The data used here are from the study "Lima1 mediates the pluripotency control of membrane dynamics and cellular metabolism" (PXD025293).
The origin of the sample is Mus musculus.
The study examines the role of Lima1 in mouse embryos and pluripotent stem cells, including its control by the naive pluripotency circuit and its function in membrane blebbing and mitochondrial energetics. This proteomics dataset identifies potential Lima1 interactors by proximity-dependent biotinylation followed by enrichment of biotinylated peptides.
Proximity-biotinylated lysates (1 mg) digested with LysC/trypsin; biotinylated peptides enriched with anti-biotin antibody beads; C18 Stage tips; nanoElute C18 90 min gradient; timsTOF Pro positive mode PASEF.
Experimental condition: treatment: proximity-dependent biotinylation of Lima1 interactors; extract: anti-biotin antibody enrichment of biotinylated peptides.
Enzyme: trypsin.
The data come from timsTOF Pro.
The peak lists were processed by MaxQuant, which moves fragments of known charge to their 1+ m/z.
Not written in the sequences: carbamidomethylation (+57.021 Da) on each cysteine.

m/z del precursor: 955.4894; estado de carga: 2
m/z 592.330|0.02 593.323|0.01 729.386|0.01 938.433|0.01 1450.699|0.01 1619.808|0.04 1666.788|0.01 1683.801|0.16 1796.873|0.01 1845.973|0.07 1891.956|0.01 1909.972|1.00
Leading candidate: LLPHMHNIVEYM(ox)LQR
Reliability: 90%
Formula: C85H136N24O22S2; Matched intensity: 91%; Backbone bonds with an ion: 4 of 14; Order not shown by the fragments: P3-M5, N7-R15
Assigned peaks:
m/z 592.330|0.02 [b5] 593.323|0.01 [unknown] 729.386|0.01 [b6] 938.433|0.01 [unknown] 1450.699|0.01 [unknown] 1619.808|0.04 [y13-CH4SO] 1666.788|0.01 [y13-NH3] 1683.801|0.16 [y13] 1796.873|0.01 [y14] 1845.973|0.07 [unknown] 1891.956|0.01 [unknown] 1909.972|1.00 [prec]